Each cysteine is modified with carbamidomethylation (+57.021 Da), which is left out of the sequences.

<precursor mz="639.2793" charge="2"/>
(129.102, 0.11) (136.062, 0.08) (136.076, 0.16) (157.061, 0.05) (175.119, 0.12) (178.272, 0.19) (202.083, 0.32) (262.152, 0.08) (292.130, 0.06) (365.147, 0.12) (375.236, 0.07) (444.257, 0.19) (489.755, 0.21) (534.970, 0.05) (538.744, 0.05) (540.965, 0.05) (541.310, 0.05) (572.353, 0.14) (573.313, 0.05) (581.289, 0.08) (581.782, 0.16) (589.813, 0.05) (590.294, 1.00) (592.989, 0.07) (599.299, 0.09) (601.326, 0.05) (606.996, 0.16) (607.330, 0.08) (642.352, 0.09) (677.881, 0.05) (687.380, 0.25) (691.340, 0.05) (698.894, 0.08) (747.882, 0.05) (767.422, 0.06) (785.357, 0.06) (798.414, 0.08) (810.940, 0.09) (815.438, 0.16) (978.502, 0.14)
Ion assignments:
Y immonium: 136.076
y1: 175.119
b2: 202.083
y2: 262.152
int YQ: 292.130
b3: 365.147
y3: 375.236
y4-H3PO4: 444.257
y8-H3PO4 2+: 489.755
y8 2+: 538.744
y5-H3PO4: 572.353
parent-H3PO4 2+: 590.294
y6-H3PO4: 687.380
y6: 785.357
y7-H3PO4: 815.438
y8-H3PO4: 978.502
Suggested sequence: SNYQDKS(+79.97)LSR
Conf.: 98%
Modifications: phosphorylation on S7
Elemental formula: C49H81N16O22P
Calculated mass: 1276.5449 Da
Intensity explained: 62%
Backbone bonds with an ion: 6 of 9
Precursor neutral mass: 1276.544 Da
Residues whose order the peaks leave open: S1-N2, D5-S7

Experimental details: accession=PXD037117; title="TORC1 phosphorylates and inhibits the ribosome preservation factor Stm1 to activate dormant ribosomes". Species in the dataset: Saccharomyces cerevisiae and Homo sapiens. Sample details: extract: phosphopeptides (Fe(III)-IMAC enrichment). Tandem mass spectra were obtained on Orbitrap Fusion Lumos.